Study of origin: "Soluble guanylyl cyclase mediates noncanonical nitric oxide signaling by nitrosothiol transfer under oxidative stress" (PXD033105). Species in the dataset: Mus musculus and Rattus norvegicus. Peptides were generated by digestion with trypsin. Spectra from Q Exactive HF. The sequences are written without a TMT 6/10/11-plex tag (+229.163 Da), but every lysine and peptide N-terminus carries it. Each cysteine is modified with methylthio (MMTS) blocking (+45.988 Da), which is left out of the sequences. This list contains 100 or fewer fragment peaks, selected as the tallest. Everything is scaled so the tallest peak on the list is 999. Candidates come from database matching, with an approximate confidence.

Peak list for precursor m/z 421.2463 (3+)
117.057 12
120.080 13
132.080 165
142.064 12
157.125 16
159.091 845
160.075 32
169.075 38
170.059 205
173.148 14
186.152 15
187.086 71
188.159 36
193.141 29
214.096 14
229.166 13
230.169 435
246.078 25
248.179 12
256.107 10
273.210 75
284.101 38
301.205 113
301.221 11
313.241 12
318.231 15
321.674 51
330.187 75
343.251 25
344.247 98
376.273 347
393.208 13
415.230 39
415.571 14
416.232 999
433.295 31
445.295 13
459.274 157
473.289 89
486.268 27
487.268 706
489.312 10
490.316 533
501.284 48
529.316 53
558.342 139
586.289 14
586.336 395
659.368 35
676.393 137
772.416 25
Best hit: ADAVWNK (confident, 99%)
Molecular formula: C52[13C]8H94N12[15N]2O15 | Monoisotopic mass: 1260.7232 Da | Intensity explained: 81% | Backbone bonds with an ion: 6 of 6 | Residues the ladder does not order: none
Ion assignments:
b2	416.232
W immonium	159.091
b3	487.268
y2	490.316
whole tag	230.169
b4	586.336
y1	376.273
a3	459.274
a4	558.342
y3	676.393
b1	301.205
y2-17	473.289
a1	273.210
y3-17(2+)	330.187
y3-17	659.368
b5	772.416
precursor-17(3+)	415.571